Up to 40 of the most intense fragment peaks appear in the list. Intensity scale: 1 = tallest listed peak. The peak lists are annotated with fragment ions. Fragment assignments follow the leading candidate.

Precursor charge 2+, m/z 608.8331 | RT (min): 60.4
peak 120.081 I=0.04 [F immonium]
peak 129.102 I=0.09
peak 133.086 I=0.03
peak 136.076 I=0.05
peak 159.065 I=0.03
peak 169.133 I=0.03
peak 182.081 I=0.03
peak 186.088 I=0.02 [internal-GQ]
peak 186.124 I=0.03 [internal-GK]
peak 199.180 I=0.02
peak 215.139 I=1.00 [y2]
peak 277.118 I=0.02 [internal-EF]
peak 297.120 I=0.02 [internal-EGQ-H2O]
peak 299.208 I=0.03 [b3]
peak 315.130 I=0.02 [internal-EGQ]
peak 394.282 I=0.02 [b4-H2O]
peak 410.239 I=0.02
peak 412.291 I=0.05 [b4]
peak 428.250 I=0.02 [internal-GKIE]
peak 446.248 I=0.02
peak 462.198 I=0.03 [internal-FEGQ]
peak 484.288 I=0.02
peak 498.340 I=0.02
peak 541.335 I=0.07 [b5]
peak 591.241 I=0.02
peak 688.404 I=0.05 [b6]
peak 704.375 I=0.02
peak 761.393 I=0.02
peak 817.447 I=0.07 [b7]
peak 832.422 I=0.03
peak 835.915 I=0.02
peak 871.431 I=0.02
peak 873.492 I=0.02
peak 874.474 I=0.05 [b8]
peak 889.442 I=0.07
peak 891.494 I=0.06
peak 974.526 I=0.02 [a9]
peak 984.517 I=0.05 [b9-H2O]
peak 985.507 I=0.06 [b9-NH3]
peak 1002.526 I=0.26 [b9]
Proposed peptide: LGKIEFEGQPV
Probability correct: 99%
Modified residues: none
Chemical formula: C56H89N13O17
Calculated monoisotopic mass: 1215.6499 Da
Precursor mass error: +1.4 ppm
Intensity explained: 76%
Cleavages seen: 7 of 10
Protein's organism: Homo sapiens
Order not fixed by the main ion series: L1-K3, P10-V11

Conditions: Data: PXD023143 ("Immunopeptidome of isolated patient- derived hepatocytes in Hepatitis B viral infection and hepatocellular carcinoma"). The sample originates from Homo sapiens. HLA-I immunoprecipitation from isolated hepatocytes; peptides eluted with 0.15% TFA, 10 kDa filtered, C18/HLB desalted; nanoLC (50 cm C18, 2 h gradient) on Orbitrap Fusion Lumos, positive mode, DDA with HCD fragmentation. No protease digestion was performed before the peptides were measured. Peptides were fragmented with HCD and the spectra were recorded on Orbitrap Fusion Lumos.